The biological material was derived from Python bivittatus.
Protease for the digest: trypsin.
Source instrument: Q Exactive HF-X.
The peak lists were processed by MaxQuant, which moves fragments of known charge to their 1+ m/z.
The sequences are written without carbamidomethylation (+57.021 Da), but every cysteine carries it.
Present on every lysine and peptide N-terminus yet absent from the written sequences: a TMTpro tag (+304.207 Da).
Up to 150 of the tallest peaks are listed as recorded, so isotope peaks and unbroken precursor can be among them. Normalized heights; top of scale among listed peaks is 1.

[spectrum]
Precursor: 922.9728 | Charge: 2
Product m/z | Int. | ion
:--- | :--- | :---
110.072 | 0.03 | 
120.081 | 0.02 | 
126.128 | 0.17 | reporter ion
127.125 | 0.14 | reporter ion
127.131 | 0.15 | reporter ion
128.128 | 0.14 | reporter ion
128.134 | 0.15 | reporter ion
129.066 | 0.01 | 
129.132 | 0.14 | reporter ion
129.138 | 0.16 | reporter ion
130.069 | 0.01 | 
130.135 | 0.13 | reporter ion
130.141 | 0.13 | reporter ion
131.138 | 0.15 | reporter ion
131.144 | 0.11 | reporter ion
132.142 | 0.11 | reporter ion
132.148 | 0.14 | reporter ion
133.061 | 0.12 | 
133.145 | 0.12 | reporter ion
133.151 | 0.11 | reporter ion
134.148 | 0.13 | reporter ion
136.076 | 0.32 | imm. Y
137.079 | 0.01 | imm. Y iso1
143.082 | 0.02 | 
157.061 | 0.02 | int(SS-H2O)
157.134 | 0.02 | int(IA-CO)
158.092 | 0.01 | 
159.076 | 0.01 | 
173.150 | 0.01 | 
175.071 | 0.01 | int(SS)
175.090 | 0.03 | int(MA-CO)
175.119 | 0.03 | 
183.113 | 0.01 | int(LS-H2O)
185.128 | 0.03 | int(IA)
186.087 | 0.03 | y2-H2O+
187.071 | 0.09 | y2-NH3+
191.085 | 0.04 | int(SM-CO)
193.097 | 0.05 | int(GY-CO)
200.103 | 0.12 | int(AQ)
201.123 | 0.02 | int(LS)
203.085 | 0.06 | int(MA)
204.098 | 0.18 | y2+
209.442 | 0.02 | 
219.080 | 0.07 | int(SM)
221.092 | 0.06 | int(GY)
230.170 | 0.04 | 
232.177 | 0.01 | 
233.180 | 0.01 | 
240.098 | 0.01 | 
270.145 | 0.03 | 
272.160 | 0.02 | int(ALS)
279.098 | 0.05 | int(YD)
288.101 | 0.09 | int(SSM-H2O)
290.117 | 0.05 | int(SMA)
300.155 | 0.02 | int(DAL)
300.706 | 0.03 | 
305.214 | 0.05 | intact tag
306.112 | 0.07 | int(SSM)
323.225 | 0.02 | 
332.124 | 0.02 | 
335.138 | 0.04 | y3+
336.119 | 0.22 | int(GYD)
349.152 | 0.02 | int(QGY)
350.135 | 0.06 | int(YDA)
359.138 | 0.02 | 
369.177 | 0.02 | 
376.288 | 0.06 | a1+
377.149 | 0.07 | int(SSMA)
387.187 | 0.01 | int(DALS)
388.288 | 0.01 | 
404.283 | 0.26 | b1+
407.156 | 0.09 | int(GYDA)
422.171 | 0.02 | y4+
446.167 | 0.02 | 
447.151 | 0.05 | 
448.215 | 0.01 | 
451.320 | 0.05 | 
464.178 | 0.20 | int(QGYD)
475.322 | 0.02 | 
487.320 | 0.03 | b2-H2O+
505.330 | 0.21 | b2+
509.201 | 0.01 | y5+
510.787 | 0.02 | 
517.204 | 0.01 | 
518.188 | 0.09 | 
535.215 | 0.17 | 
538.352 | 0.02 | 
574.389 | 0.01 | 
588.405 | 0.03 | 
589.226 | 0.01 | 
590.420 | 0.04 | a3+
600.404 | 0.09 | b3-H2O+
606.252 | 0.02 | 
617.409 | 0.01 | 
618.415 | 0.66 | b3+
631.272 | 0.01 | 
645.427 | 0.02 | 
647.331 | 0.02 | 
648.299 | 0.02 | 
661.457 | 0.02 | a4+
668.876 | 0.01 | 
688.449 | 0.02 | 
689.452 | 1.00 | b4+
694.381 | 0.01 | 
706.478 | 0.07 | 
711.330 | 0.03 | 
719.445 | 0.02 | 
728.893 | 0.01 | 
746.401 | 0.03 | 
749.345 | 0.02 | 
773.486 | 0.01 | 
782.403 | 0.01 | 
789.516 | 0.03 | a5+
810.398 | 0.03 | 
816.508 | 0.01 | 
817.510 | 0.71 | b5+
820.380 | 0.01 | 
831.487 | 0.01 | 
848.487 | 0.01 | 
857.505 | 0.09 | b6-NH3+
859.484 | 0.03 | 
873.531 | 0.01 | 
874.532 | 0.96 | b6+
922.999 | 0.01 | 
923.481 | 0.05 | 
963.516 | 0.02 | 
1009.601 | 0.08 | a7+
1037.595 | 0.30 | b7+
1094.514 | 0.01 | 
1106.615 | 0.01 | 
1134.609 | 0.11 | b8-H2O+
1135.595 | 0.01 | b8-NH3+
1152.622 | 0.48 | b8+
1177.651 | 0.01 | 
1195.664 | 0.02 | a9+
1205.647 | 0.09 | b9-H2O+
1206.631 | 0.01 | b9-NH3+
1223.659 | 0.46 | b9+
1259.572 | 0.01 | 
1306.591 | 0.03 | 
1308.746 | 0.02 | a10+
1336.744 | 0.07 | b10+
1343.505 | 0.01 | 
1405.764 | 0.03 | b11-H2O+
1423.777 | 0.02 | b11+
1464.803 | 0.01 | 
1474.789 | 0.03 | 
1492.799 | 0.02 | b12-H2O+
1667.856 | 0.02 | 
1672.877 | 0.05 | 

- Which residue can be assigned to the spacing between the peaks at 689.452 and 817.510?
  The residue mass of glutamine (Q) is 128.059, which matches the gap of 128.058.

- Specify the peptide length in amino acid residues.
  It contains 15 residues.

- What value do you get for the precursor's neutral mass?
  1843.931 Da = 2 × (m/z − 1.00728).

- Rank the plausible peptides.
  VTIAQGYDALSSMAN (almost certain, 99%)

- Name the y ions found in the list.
  y2, y3, y4 and y5.

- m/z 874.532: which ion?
  What appears at m/z 874.532 is b6+, namely the first 6 residues (VTIAQG), charge 1+.

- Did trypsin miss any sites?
  No.

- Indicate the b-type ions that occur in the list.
  b1, b2, b3, b4, b5, b6, b7, b8, b9, b10 and b11.